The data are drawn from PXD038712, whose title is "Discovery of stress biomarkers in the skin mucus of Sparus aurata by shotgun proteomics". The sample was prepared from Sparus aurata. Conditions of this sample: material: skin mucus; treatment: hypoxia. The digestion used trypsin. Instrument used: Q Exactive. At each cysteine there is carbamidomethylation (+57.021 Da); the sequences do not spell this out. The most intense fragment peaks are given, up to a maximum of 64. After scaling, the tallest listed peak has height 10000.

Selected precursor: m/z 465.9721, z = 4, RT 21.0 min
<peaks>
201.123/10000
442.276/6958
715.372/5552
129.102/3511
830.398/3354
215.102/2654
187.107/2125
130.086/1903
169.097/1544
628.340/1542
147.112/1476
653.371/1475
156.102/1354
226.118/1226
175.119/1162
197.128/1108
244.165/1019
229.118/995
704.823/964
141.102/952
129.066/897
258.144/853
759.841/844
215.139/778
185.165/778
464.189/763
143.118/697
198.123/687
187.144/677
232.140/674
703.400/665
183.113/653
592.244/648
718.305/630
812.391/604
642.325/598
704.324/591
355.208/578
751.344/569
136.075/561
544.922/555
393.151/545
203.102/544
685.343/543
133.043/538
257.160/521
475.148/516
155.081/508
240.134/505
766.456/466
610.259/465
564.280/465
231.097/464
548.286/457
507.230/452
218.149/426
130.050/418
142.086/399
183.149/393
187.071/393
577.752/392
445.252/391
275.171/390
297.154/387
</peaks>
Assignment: DIPQAEEHQQHCLQK 0.90
Modifications: only the fixed ones
Backbone bonds with an ion: 6 of 14
Marked peaks:
<peaks>
201.123/10000 a2
442.276/6958 ?
715.372/5552 ?
129.102/3511 y1-H2O
830.398/3354 ?
215.102/2654 ?
187.107/2125 ?
130.086/1903 y1-NH3
169.097/1544 ?
628.340/1542 ?
147.112/1476 y1
653.371/1475 ?
156.102/1354 ?
226.118/1226 ?
175.119/1162 ?
197.128/1108 ?
244.165/1019 ?
229.118/995 b2
704.823/964 y11 2+ iso1
141.102/952 ?
129.066/897 ?
258.144/853 y2-NH3
759.841/844 y12-NH3 2+
215.139/778 ?
185.165/778 ?
464.189/763 ?
143.118/697 ?
198.123/687 ?
187.144/677 ?
232.140/674 ?
703.400/665 ?
183.113/653 ?
592.244/648 ?
718.305/630 ?
812.391/604 ?
642.325/598 ?
704.324/591 y11 2+
355.208/578 ?
751.344/569 ?
136.075/561 ?
544.922/555 y13 3+
393.151/545 ?
203.102/544 ?
685.343/543 y5
133.043/538 C(cam) immonium
257.160/521 y2-H2O
475.148/516 ?
155.081/508 ?
240.134/505 ?
766.456/466 ?
610.259/465 ?
564.280/465 ?
231.097/464 ?
548.286/457 y4
507.230/452 ?
218.149/426 ?
130.050/418 ?
142.086/399 ?
183.149/393 ?
187.071/393 ?
577.752/392 ?
445.252/391 ?
275.171/390 y2
297.154/387 int(PQA)
</peaks>